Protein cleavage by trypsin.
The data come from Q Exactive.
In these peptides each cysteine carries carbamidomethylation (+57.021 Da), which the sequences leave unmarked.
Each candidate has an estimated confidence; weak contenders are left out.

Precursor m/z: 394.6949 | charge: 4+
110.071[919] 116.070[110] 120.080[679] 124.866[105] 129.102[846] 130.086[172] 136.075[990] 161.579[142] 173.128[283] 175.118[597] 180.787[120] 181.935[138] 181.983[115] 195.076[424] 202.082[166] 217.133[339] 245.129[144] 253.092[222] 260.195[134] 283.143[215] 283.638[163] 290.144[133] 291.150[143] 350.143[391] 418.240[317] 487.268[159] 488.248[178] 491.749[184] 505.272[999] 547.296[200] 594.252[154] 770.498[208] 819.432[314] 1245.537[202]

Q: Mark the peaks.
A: 175.118 is y1 +R, 290.144 is y2 +D, 418.240 is y3 +K, 505.272 is y4 +S, 819.432 is y7 +SNI, 491.749 is y8++ +Y, 350.143 is b3 +PDH, 487.268 is y4-H2O, 488.248 is y4-NH3, 195.076 is b2-H2O, 202.082 is SN internal, 217.133 is PF-CO internal, 245.129 is PF internal, 253.092 is DH internal, 110.071 is immonium H, 120.080 is immonium F, 136.075 is immonium Y

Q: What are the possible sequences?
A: PDHPFYSNISKDR - 0.99

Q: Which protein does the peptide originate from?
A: Phosphoglycerate mutase 1 (Pgam1, Q9DBJ1), residues 128 to 140.

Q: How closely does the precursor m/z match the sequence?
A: The calculated m/z comes out at 394.6942, for an error of +1.7 ppm.

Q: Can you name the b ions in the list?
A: b3.